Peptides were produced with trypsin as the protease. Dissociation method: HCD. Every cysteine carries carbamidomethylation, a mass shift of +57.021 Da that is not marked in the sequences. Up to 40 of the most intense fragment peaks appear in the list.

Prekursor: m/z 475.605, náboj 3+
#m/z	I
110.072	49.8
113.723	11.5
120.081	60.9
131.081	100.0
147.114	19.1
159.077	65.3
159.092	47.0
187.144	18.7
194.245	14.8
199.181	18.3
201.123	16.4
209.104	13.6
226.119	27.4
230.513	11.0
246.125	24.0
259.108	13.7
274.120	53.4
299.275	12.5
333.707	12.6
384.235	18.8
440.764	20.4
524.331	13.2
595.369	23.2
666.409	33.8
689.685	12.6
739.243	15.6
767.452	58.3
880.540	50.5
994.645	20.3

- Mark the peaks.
  131.081 is a2+, 159.077 is b2+, 767.452 is y7+, 274.120 is int(SW), 880.540 is y8+, 110.072 is immonium H, 159.092 is immonium W, 666.409 is y6+, 246.125 is int(SW-CO), 595.369 is y5+, 384.235 is y7++, 209.104 is int(AH), 524.331 is y4+, 333.707 is y6++

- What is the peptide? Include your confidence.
  * SASWILTAAHVLR (99%)

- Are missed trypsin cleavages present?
  Zero missed sites.

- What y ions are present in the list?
  y4, y5, y6, y7 and y8.